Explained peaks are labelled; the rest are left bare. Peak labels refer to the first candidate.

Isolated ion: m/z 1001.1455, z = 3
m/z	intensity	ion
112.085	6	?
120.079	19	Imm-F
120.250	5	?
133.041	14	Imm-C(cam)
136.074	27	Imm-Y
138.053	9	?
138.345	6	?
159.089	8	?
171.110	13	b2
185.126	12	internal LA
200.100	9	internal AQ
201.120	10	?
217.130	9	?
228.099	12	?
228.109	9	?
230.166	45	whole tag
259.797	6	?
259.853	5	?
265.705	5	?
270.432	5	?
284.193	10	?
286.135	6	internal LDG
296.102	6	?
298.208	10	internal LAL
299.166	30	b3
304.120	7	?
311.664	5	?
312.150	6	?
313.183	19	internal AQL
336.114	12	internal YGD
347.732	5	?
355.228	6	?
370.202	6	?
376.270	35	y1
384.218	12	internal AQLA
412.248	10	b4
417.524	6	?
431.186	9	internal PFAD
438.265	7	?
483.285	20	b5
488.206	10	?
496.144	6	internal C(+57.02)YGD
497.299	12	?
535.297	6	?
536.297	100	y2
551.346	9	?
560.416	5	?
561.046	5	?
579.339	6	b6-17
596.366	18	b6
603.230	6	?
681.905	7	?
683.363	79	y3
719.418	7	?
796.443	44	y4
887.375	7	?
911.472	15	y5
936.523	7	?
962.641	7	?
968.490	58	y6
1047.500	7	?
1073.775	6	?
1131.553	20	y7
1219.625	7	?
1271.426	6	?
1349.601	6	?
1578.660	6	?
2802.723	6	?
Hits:
#1 VAQLALLDGPFADLGDGGC(+57.02)YGDLFC(+57.02)K(+229.16) (probable)
Precursor mass error: -13.9 ppm
Intensity explained: 69%
Bond coverage: 12 of 25
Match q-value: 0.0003
Protein match: Calcium-activated potassium channel subunit alpha-1 (Kcnma1, Q08460)
Protein positions: 1073-1098
Order not shown by the fragments: V1-A2, L7-C19

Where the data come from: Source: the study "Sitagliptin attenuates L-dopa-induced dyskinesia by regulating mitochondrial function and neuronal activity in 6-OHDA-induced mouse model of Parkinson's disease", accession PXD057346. The sample is from Mus musculus. Conditions of this sample: run type: fraction series; material: striatum; mixed conditions: vehicle + L-dopa and sitagliptin + L-dopa; fraction: fraction 05. Enzyme used for proteolysis: trypsin. Instrument and fragmentation method: Orbitrap Exploris 240, HCD.